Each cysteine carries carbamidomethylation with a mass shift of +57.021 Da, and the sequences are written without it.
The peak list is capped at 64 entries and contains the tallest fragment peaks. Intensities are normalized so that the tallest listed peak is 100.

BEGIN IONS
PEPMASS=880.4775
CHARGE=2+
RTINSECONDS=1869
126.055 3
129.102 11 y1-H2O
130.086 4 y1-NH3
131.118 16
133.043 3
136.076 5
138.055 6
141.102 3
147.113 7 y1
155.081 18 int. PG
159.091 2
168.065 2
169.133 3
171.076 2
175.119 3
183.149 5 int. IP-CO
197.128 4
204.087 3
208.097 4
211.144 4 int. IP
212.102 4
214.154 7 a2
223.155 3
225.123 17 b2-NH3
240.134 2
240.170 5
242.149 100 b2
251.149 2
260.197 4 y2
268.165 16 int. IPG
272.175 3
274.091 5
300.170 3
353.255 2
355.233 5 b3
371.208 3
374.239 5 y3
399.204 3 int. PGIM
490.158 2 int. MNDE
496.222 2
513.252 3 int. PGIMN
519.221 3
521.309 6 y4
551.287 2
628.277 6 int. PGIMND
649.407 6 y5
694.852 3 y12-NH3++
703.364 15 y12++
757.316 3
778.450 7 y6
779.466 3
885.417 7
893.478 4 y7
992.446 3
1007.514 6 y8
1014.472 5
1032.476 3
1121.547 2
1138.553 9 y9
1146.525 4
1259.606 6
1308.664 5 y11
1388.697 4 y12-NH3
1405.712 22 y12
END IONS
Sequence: IQIPGIMNDEKFNLK
Chance of being right: 99%
Modified residues: none | Molecular formula: C79H130N20O23S | Bonds covered: 12 of 14 | Order not fixed by the main ion series: I1-Q2, G5-I6

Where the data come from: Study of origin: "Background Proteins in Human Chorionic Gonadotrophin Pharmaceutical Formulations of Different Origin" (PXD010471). Derived from Homo sapiens. Proteins were subjected to digestion with trypsin. The instrument in this experiment was Q Exactive; ions were fragmented by HCD.